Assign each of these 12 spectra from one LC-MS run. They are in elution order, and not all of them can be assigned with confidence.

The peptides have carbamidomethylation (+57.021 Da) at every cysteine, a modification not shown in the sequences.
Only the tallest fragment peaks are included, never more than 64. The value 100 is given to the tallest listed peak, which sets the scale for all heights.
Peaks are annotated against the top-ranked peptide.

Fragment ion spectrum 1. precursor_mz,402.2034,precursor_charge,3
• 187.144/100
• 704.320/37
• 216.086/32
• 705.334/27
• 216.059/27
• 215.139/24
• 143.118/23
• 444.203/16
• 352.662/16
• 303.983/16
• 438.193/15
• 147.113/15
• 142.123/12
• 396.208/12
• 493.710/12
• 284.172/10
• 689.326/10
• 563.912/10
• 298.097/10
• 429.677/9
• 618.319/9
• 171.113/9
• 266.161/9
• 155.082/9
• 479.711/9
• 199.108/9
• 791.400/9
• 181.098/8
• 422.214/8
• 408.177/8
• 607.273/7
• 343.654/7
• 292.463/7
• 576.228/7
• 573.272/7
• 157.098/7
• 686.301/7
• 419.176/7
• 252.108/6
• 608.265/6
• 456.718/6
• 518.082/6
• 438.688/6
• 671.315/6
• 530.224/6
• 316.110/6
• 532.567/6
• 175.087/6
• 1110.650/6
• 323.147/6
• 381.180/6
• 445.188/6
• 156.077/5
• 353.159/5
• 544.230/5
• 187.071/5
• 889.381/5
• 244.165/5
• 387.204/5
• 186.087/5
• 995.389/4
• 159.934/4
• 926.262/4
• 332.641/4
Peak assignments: 147.113 y(1) +K, 244.165 y(2) +P, 791.400 y(7), 396.208 y(7)²⁺, 171.113 b(2) +GL, 387.204 y(7)-H2O²⁺, 143.118 a(2)
Candidate: GLDQPESPHPK (very low)

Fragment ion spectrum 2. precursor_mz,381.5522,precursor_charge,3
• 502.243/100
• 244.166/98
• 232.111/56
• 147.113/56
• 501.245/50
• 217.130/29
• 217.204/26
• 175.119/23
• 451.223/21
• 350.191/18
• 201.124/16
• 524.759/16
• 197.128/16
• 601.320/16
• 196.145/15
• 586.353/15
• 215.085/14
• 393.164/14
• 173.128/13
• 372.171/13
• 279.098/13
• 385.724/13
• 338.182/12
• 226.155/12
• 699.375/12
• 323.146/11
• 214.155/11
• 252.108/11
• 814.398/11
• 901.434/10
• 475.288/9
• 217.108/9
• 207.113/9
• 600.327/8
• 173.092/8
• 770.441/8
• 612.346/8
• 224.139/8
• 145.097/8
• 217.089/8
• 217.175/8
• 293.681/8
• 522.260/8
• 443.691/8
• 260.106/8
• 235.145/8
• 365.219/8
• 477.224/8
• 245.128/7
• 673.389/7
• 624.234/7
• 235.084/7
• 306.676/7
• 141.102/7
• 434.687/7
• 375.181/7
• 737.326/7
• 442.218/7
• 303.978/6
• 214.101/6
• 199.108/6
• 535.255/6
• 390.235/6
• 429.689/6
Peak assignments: no ion series assigned
Candidate: no peptide assigned

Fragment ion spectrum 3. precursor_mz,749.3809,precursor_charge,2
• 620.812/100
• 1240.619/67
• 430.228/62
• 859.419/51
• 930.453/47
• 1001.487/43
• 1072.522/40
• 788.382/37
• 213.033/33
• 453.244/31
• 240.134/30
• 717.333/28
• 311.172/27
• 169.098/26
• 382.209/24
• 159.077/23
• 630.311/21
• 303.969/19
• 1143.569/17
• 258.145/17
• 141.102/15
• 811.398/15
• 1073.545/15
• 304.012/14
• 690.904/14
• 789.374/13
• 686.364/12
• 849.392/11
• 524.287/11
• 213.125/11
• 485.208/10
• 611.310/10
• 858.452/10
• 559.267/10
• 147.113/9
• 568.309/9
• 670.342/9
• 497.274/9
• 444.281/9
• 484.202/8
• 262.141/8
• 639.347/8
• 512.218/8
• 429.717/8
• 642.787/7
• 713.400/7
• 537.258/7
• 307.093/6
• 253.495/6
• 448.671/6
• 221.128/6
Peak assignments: no ion series assigned
Candidate: unidentified

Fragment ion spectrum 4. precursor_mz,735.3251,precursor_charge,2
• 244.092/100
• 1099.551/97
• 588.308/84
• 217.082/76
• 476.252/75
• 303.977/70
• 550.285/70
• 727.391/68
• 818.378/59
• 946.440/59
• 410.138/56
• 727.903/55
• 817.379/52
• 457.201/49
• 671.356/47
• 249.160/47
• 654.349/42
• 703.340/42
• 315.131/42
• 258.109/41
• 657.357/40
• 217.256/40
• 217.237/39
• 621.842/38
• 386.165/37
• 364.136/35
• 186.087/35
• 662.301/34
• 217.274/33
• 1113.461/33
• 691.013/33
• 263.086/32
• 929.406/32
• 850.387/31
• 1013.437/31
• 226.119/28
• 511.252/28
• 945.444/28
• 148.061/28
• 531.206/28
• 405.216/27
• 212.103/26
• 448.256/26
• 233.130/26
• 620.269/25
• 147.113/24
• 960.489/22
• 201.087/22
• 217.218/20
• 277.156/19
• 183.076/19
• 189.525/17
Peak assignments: no ion series assigned
Candidate: unassigned

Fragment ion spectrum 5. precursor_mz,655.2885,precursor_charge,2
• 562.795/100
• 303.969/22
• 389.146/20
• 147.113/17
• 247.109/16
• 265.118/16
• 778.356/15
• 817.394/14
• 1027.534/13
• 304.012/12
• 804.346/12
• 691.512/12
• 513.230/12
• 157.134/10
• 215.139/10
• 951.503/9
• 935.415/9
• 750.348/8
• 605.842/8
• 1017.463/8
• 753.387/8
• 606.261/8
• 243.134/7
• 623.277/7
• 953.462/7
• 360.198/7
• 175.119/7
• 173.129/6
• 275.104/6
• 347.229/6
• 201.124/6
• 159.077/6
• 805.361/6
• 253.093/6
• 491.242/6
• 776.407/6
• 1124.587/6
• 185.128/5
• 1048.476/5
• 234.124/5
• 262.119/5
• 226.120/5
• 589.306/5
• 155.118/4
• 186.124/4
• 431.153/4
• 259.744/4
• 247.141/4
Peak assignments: no ion series assigned
Candidate: unknown

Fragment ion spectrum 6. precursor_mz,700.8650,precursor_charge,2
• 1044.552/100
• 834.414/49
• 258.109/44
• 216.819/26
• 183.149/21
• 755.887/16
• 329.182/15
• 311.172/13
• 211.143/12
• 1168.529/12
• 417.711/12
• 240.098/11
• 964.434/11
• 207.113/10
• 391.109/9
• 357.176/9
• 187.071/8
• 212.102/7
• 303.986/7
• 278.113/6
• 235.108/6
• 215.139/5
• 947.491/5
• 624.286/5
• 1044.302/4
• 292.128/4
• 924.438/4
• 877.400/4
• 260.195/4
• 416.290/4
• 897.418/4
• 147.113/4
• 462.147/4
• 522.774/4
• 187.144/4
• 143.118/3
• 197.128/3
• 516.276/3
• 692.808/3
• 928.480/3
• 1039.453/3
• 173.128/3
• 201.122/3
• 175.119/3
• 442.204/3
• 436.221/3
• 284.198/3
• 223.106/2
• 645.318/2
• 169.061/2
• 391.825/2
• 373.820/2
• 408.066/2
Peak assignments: no ion series assigned
Candidate: no peptide assigned

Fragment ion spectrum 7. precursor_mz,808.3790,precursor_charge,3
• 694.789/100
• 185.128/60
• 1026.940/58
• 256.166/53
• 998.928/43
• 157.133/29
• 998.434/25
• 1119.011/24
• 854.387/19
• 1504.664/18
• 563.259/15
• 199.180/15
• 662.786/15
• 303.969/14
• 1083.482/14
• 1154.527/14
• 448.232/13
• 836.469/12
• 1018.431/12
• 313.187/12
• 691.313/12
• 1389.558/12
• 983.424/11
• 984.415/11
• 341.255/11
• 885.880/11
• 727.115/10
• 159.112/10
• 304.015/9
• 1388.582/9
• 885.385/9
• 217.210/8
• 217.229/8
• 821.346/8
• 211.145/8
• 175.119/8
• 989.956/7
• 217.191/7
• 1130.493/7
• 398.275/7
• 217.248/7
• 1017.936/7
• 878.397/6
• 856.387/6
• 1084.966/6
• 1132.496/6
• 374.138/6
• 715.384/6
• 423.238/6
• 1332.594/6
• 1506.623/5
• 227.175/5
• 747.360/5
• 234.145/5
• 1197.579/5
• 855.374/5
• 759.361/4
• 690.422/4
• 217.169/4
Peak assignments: no ion series assigned
Candidate: unknown

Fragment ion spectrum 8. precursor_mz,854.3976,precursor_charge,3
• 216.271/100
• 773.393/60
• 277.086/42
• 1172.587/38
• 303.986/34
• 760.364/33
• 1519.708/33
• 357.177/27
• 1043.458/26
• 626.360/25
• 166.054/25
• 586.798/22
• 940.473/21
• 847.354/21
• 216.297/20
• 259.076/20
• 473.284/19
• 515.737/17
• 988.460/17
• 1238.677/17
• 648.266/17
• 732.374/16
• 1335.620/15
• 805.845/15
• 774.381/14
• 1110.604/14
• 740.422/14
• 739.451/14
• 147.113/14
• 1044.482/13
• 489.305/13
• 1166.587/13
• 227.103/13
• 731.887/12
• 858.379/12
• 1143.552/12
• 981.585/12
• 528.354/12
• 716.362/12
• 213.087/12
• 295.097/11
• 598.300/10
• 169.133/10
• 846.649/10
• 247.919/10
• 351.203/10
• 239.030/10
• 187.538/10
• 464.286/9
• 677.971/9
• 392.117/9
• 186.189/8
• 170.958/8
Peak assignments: no ion series assigned
Candidate: unassigned

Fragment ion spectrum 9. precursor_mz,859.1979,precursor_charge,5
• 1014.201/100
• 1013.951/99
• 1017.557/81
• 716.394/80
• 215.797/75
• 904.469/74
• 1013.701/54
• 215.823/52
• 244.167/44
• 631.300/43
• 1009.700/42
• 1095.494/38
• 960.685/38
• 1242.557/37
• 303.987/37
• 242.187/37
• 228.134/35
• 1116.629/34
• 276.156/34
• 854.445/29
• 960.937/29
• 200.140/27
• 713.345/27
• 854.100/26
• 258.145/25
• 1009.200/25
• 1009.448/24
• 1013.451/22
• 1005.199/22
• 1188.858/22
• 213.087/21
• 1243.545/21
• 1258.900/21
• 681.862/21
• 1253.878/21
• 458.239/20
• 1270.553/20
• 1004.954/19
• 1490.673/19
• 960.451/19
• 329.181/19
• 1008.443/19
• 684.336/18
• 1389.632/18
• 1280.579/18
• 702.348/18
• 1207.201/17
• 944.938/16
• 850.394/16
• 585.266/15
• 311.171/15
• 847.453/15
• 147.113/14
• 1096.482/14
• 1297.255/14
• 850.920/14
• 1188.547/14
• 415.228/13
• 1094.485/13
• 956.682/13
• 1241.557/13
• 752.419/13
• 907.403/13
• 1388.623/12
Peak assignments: no ion series assigned
Candidate: unknown
A peptide near this m/z would explain some peaks: ESAPFAVIGSNTVVEAK/2 at m/z 859.95, with 147.113 y(1), 702.348 b(7), 847.453 y(8), 904.469 y(9), 1017.557 y(10), 1116.629 y(11)

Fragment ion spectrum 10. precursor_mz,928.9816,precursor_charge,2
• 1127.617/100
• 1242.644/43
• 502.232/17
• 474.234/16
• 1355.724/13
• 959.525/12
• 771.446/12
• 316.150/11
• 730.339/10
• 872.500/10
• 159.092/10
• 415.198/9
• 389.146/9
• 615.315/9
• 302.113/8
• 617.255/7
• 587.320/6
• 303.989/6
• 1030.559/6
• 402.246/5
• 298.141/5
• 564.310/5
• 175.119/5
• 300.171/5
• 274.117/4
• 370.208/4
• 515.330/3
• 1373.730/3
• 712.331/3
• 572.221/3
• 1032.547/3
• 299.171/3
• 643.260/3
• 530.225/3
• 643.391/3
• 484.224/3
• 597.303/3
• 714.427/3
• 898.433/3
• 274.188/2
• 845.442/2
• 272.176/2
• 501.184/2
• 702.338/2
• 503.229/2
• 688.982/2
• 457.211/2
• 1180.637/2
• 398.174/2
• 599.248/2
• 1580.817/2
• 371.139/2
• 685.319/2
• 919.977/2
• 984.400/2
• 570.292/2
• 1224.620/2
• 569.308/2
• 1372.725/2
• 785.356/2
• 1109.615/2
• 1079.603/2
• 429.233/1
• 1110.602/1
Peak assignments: no ion series assigned
Candidate: unknown

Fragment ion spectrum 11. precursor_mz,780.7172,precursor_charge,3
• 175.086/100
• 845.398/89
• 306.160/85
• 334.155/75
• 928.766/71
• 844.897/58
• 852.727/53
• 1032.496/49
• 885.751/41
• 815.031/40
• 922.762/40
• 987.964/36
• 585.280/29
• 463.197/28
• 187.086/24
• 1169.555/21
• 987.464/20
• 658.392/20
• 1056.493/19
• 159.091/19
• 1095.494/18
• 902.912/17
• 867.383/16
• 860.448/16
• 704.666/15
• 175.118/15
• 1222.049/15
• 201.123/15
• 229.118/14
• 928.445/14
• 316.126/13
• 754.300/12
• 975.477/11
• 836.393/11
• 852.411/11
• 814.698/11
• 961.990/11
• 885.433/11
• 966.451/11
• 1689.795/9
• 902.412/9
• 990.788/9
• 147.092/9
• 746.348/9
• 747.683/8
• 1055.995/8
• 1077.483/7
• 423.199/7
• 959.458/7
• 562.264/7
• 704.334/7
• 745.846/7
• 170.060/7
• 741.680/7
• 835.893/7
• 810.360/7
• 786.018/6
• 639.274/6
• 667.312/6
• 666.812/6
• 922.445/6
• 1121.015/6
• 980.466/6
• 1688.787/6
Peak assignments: no ion series assigned
Candidate: none found
A peptide near this m/z would explain some peaks: FWEVISDEHGIDPTGTYHGDSDLQLER/4 at m/z 779.86, with 175.118 y(1), 334.155 b(2), 463.197 b(3), 562.264 b(4), 658.392 y(5), 860.448 y(7), 975.477 y(8), 1032.496 y(9), 1169.555 y(10), 1688.787 y(15)

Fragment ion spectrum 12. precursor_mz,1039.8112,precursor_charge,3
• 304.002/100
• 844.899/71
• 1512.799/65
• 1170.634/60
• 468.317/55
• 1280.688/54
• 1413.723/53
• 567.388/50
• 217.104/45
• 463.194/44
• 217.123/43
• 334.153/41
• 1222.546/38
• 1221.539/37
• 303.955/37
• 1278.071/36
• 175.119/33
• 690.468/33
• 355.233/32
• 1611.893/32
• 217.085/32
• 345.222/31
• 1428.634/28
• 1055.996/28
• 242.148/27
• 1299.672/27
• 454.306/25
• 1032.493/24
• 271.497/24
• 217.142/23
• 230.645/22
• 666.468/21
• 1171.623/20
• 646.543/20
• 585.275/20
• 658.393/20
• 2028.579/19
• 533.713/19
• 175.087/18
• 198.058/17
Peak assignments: no ion series assigned
Candidate: no peptide assigned

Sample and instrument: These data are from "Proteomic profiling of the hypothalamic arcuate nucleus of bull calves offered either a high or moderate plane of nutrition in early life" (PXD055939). The sample was taken from Bos taurus. Recorded for this sample: material: hypothalamic arcuate nucleus. The digest was prepared with trypsin. Data were collected with HCD fragmentation on Q Exactive HF.